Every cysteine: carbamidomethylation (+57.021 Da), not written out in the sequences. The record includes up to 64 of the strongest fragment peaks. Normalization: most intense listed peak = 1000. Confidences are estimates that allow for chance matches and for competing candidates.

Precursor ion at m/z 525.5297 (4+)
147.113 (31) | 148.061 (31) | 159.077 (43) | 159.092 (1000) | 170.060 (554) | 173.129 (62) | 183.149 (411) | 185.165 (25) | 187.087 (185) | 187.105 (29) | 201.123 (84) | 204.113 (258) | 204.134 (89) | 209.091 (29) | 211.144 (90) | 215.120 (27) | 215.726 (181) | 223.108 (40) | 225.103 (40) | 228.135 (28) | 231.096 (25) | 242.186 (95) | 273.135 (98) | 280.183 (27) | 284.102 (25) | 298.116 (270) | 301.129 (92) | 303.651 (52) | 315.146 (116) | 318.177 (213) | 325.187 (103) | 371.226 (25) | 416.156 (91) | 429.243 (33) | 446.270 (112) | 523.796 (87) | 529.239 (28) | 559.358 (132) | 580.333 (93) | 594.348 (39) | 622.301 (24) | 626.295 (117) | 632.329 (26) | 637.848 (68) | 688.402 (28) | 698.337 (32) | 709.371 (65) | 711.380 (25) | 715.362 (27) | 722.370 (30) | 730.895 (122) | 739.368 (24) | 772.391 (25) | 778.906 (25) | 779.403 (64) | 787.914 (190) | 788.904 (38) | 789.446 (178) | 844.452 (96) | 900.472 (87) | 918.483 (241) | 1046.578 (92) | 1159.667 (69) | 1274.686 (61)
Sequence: WQPINWDLKETELKNGK
Confidence in the match: 0.99
Formula: C96H147N25O28 | Precursor error: +2.4 ppm | Explained intensity: 71% | Bond coverage: 15 of 16 | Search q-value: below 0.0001 | Protein's organism: Streptococcus mutans | Neutral mass: 2098.090 Da | Order taken from the database: W1-Q2
Fragment annotation: 147.113 y1; 159.092 imm(W); 183.149 internal-PI-CO; 187.105 y2-NH3; 204.134 y2; 211.144 internal-PI; 228.135 internal-IN; 231.096 internal-ET; 242.186 internal-LK; 273.135 internal-NW-CO; 280.183 y5^2+; 298.116 b2-NH3; 301.129 internal-NW; 315.146 b2; 318.177 y3; 325.187 internal-PIN; 371.226 internal-LKE; 416.156 internal-NWD; 429.243 y4-NH3; 446.270 y4; 523.796 y9^2+; 529.239 internal-INWD; 559.358 y5; 580.333 y10^2+; 622.301 b5-NH3; 626.295 internal-PINWD; 637.848 y11^2+; 688.402 y6; 722.370 y12-NH3^2+; 730.895 y12^2+; 778.906 y13-H2O^2+; 779.403 y13-NH3^2+; 787.914 y13^2+; 789.446 y7; 844.452 y14^2+; 900.472 y8-H2O; 918.483 y8; 1046.578 y9; 1159.667 y10; 1274.686 y11

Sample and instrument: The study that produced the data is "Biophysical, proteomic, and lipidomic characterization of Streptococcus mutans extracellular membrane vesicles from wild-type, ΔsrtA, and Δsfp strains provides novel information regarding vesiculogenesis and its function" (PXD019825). Species of origin: Streptococcus mutans serotype C. Sample conditions: material: cytoplasmic membrane; medium: Terleckyj defined medium; genotype: srtA deletion. Digestion of the proteins employed trypsin. The data come from Q Exactive HF.